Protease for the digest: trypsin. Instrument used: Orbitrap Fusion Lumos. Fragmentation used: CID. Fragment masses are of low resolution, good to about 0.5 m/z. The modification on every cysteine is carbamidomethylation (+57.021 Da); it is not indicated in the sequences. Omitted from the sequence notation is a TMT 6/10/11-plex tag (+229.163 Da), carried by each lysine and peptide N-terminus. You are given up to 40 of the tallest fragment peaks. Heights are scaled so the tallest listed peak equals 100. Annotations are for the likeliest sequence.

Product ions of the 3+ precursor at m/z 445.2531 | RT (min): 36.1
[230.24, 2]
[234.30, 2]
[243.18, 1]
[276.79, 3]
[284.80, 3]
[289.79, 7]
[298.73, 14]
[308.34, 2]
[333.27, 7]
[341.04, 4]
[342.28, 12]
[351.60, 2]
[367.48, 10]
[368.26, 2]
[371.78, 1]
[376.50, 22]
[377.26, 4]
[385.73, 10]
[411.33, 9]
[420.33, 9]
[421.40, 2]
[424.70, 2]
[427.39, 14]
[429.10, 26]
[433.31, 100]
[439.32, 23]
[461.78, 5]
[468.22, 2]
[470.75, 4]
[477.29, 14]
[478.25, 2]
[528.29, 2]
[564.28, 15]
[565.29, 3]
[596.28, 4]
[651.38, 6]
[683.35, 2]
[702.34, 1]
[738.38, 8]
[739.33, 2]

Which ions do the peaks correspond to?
{"477.29": "y2 +TK", "564.28": "y3 +S", "651.38": "y4 +S", "738.38": "y5 +S", "433.31": "y6^2 +Q", "468.22": "b2 +HT", "596.28": "b3 +Q", "298.73": "b3^2", "683.35": "b4 +S", "342.28": "b4^2", "385.73": "b5^2 +S", "429.10": "b6^2 +S", "333.27": "b4-18^2", "420.33": "b6-18^2", "470.75": "b7-18^2", "439.32": "p-18^3", "478.25": "y2+i", "565.29": "y3+i", "739.33": "y5+i"}

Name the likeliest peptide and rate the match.
HTQSSSTK 99%

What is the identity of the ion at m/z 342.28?
At m/z 342.28: b4^2, corresponding to the first 4 residues (HTQS), charge 2+.

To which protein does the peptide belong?
Complement component C7 (C7, A0ABK0M8W6), residues 212 to 219.

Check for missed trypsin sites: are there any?
No missed cleavages.

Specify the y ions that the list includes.
y2, y3, y4, y5 and y6.